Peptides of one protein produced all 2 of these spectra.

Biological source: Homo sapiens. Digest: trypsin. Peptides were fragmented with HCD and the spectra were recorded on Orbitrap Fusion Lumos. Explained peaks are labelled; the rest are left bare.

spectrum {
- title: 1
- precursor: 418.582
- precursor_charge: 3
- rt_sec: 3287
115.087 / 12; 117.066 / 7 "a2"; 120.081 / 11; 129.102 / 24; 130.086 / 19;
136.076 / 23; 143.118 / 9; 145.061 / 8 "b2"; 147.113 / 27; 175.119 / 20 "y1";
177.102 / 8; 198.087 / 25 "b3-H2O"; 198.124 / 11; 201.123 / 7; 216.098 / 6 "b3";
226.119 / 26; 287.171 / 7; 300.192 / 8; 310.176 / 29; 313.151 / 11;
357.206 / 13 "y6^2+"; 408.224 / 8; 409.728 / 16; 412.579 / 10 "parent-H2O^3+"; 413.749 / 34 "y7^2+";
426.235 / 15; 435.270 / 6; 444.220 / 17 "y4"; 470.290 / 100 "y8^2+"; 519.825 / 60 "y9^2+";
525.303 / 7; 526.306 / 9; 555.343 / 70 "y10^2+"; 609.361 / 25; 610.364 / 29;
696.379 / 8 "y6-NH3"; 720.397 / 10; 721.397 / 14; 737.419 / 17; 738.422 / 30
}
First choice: GSAVLLLRPGDR (confidence 99%)

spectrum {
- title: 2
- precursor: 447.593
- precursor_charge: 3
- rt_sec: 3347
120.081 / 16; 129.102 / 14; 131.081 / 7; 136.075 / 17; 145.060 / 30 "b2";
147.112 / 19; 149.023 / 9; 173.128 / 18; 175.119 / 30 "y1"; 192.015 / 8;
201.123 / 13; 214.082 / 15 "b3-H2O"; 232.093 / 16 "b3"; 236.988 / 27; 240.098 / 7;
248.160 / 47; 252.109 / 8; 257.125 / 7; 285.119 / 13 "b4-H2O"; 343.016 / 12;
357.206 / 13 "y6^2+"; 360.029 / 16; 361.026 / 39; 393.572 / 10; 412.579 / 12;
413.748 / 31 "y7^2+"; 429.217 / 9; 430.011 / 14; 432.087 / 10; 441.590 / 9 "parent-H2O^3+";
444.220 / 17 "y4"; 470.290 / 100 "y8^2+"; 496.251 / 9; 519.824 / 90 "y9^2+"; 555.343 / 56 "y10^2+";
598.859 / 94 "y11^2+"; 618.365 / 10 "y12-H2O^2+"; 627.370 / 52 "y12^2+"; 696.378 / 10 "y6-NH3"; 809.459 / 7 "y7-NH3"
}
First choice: SGSAVLLLRPGDR (confidence 99%)

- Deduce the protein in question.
  Collagen alpha-1(VIII) chain (COL8A1, P27658).

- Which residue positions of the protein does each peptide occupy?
  SGSAVLLLRPGDR (701-713), GSAVLLLRPGDR (702-713).

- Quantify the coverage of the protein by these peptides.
  Sequence coverage is 2% (13 of 744 residues).